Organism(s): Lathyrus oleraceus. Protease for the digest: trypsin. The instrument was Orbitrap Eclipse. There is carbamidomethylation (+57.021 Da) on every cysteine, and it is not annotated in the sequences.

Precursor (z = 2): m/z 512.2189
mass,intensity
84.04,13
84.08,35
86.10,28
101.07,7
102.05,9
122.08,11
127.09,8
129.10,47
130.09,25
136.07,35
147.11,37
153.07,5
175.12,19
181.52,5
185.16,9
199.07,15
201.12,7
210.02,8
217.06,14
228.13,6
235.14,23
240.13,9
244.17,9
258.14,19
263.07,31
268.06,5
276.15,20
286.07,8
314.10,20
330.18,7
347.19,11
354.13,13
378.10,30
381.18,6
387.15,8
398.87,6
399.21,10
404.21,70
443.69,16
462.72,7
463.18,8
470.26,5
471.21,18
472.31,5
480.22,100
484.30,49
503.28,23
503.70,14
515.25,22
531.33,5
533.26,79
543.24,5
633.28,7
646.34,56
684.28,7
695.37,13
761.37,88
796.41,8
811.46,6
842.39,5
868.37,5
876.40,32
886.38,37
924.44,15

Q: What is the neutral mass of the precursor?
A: 1022.423 Da; that is (m/z − 1.00728) times 2.

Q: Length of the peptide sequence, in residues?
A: The peptide is 9 residues long.

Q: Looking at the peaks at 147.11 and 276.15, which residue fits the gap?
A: Observed difference: 129.04. Matching residue: glutamate (E). Residue mass: 129.04.

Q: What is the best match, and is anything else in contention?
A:
- M(ox)DDIEGAEK (firm)

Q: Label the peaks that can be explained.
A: imm(E-18) 84.04; imm(K-17) 84.08; imm(L/I) 86.10; imm(E) 102.05; y1-18 129.10; y1-17 130.09; y1 147.11; b2-64 199.07; y2-18 258.14; b2 263.07; y2 276.15; b3-64 314.10; y3 347.19; b3 378.10; y7(2+) 381.18; internal EGAE 387.15; y4 404.21; prec-64(2+) 480.22; prec-17(2+) 503.70; y5-18 515.25; y5 533.26; y6 646.34; b7-64 684.28; y7 761.37; y8 876.40

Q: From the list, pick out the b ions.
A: b2 and b3.

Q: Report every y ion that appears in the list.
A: y1, y2, y3, y4, y5, y6, y7 and y8.

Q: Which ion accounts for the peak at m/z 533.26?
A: The ion at m/z 533.26 is y5, corresponding to the last 5 residues (EGAEK), charge 1+.